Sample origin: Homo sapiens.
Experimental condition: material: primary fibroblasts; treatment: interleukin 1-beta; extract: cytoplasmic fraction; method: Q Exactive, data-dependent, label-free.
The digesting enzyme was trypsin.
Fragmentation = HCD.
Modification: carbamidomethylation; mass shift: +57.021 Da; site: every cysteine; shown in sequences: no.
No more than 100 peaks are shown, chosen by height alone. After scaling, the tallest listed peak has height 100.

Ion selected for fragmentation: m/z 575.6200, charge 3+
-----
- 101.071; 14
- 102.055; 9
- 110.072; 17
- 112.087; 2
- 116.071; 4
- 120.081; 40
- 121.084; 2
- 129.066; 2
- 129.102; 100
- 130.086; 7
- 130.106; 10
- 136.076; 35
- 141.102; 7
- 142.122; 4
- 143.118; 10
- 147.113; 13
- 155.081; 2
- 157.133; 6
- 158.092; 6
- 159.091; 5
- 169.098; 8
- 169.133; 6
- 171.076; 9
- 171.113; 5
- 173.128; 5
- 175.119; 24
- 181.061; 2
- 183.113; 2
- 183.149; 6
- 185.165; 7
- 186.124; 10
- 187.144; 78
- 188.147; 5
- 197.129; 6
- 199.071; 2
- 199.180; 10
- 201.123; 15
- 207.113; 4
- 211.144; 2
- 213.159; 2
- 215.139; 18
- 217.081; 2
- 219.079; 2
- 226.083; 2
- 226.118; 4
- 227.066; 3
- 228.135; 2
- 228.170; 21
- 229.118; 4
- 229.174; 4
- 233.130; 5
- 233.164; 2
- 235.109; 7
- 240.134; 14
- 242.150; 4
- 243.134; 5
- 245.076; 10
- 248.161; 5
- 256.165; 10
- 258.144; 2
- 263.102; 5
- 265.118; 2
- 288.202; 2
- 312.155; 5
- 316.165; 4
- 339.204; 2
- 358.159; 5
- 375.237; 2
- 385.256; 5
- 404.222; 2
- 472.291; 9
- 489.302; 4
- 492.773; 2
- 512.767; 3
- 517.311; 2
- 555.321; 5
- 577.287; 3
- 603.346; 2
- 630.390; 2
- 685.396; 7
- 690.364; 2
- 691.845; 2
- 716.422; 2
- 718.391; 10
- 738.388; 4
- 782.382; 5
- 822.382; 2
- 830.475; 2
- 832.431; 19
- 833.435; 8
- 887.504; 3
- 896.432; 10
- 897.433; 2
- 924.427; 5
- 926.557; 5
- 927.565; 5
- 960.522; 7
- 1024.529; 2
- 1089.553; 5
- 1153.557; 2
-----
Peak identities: 187.144 = a2; 136.076 = imm. Y; 175.119 = y1; 832.431 = y7-CH4SO; 215.139 = b2; 896.432 = y7; 718.391 = y6-CH4SO; 102.055 = imm. E; 472.291 = y4; 833.435 = y7-CH4SO isotope; 960.522 = y8-CH4SO; 197.129 = b2-H2O; 158.092 = y1-NH3; 782.382 = y6; 385.256 = y3; 555.321 = y5-CH4SO; 358.159 = int LED; 188.147 = a2 isotope; 577.287 = y9^2; 512.767 = y8^2; 112.087 = imm. R-NH3; 288.202 = y2; 897.433 = y7 isotope; 1024.529 = y8; 1153.557 = y9; 228.135 = y4-NH3^2
Possible identities:
1) TLEDIEKNYM(ox)SPLR | confident
PTMs: oxidation on M10 | Chemical formula: C74H121N19O26S | Calculated mass: 1723.8451 Da | Share of listed intensity explained: 35% | Organism: Homo sapiens | Measured neutral mass: 1723.838 Da | Order not shown by the fragments: T1-L2, E3-I5, Y9-M10